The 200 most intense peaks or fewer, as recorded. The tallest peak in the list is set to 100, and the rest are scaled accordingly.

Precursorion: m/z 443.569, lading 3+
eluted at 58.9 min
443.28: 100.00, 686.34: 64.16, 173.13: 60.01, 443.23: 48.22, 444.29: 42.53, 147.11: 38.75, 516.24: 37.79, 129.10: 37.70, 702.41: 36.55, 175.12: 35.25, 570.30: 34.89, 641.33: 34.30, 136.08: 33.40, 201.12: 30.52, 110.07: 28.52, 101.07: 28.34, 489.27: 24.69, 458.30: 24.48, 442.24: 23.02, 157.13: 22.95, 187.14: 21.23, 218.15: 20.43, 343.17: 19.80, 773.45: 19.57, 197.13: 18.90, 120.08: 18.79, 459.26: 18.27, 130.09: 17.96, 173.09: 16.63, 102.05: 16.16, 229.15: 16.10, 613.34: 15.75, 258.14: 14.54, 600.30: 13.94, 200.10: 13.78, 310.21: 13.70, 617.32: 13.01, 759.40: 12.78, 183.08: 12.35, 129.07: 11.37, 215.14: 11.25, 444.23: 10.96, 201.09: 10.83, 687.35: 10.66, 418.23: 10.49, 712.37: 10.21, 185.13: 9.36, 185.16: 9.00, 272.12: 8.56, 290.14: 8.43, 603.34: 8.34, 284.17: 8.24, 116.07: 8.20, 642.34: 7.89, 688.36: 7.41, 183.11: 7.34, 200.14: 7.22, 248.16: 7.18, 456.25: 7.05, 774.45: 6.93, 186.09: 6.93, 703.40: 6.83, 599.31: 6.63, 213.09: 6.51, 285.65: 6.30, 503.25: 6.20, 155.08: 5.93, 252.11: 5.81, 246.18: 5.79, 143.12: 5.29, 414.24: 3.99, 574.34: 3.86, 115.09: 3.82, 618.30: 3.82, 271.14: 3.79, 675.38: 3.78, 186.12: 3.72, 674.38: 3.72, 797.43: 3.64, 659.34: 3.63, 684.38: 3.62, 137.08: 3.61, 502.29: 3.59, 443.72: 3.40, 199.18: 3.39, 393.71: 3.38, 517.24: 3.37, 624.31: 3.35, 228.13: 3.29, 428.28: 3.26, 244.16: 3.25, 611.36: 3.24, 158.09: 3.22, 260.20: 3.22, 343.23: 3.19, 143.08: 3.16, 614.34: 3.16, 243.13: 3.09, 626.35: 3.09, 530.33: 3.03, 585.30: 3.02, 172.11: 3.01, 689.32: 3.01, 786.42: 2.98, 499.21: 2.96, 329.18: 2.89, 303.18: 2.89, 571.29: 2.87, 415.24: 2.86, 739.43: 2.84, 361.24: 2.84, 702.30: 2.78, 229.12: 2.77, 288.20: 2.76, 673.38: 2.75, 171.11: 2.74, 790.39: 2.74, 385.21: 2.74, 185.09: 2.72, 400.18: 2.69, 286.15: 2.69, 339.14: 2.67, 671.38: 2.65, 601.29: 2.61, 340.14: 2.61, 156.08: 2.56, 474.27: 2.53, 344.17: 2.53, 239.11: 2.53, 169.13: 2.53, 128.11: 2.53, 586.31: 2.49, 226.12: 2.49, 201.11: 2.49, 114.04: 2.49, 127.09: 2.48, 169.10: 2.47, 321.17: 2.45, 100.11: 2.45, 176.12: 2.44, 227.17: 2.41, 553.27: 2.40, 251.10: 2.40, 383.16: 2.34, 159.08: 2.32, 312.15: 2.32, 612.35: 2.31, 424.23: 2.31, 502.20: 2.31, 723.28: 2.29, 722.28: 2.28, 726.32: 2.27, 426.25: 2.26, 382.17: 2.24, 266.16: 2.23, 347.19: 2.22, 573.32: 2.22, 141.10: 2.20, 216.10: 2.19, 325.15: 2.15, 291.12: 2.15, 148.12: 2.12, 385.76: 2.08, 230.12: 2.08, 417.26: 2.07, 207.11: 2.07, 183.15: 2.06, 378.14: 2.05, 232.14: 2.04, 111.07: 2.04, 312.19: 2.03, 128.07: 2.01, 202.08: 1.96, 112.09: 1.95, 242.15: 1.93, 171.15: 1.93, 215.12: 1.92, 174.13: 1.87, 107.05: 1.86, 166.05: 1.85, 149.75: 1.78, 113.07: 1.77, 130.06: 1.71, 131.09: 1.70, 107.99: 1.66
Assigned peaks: imm(Q) (101.07) | imm(E) (102.05) | imm(R-NH3) (112.09) | y1-H2O (129.10) | y1-NH3 (130.09) | y1-NH3 isotope (131.09) | y1 (147.11) | y1 isotope (148.12) | y2-H2O (200.14) | y2-NH3 (201.12) | y2 (218.15) | int. QAA (271.14) | int. AAE (272.12) | b5 2+ (285.65) | b6 2+ (321.17) | y3-H2O (329.18) | b3 (343.17) | b3 isotope (344.17) | y3 (347.19) | int. QAAE (400.18) | y4 (418.23) | b4-H2O (424.23) | y5 (489.27) | b5-NH3 (553.27) | b5 (570.30) | y6-H2O (599.31) | y6-NH3 (600.30) | y6-NH3 isotope (601.29) | y6 (617.32) | b6 (641.33) | b6 isotope (642.34) | a7 (684.38) | b7 (712.37)
Ranked matches:
1. RGEVQAAQAAEAK	secure
Chemical formula: C54H93N19O20
Calculated monoisotopic mass: 1327.6844 Da
Intensity explained: 25%
From protein: L-lactate dehydrogenase (lldD, Q9KKW6)
Residues: 87-99
Species: Vibrio cholerae
Precursor neutral mass: 1327.685 Da

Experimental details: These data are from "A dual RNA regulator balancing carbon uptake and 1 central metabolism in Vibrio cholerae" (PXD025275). Origin (species): Vibrio cholerae O1 biovar El Tor str. N16961. Peptides were generated by digestion with trypsin. Acquisition: HCD on Q Exactive Plus.